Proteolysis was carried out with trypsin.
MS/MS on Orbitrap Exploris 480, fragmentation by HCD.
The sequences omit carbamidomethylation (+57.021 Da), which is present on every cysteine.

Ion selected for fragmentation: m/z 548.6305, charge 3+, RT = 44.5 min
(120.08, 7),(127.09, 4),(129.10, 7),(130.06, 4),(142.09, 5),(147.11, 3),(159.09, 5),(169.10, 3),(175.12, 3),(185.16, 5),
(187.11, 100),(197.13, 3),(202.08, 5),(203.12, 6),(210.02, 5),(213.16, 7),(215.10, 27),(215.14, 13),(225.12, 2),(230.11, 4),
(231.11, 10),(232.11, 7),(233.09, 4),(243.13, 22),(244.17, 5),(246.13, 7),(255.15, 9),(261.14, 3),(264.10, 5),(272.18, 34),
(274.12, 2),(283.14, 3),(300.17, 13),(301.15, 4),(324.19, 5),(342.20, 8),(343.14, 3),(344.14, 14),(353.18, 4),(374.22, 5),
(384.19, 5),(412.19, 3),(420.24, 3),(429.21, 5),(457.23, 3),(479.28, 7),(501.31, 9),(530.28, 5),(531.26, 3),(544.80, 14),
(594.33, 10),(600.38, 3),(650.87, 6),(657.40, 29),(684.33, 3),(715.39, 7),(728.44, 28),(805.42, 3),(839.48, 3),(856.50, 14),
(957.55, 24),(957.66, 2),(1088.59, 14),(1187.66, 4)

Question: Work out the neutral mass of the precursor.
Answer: It is 1642.870 Da, since (m/z − 1.00728) × 3 gives that value.

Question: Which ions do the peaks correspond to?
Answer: [(147.11, "y1"), (244.17, "y2"), (501.31, "y4"), (600.38, "y5"), (657.40, "y6"), (728.44, "y7"), (856.50, "y8"), (957.55, "y9"), (479.28, "y9^2+"), (1088.59, "y10"), (544.80, "y10^2+"), (1187.66, "y11"), (594.33, "y11^2+"), (650.87, "y12^2+"), (715.39, "y13^2+"), (215.10, "b2"), (344.14, "b3"), (457.23, "b4"), (129.10, "y1-H2O"), (839.48, "y8-NH3"), (420.24, "y8-NH3^2+"), (187.11, "a2"), (185.16, "internal LV-CO"), (203.12, "internal VM-CO"), (213.16, "internal LV"), (215.14, "internal EL-CO"), (225.12, "internal EL-H2O"), (230.11, "internal TQ"), (231.11, "internal VM"), (233.09, "internal MT"), (243.13, "internal EL"), (301.15, "internal TQA"), (324.19, "internal VEL-H2O"), (342.20, "internal VEL")]

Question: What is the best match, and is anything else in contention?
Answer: DVELVMTQAGVTRPK - 99%

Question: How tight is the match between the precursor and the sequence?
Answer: Expected m/z 548.6310; deviation -1.0 ppm.